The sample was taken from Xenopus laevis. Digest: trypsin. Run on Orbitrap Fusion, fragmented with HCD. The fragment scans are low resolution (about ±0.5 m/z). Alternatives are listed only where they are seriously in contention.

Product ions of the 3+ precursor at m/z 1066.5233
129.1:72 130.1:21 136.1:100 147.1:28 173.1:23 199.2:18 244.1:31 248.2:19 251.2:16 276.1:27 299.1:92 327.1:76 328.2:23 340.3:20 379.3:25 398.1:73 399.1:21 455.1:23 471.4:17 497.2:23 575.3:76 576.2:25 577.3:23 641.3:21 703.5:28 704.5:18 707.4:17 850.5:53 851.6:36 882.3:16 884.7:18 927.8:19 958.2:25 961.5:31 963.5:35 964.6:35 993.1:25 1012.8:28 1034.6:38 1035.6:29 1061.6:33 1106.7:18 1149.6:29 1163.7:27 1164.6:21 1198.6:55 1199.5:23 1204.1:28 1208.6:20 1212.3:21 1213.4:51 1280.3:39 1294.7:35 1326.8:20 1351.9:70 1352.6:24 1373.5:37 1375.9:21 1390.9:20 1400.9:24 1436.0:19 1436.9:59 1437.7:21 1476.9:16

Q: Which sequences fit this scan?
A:
1) YYAVNYPLRDGIDDESYEAIFKPVMTK [99%]

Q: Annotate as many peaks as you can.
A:
y1-H2O: 129.1
Y immonium: 136.1
y1: 147.1
y2: 248.2
a2: 299.1
b2: 327.1
y3: 379.3
b3: 398.1
b3 iso1: 399.1
b4: 497.2
y5: 575.3
y5 iso1: 576.2
y6: 703.5
y12^2: 707.4
y7: 850.5
y7 iso1: 851.6
b16-NH3^2 or b16-H2O^2: 927.8
y8: 963.5
y9: 1034.6
y9 iso1: 1035.6
y10: 1163.7
y10 iso1: 1164.6
y21-NH3^2 or y21-H2O^2: 1204.1
y11: 1326.8
y24^2: 1400.9
y25^2: 1436.0

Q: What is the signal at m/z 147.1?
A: m/z 147.1 is assigned as y1, that is, the last residue (K), charge 1+.

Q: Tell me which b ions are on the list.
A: b2, b3 and b4.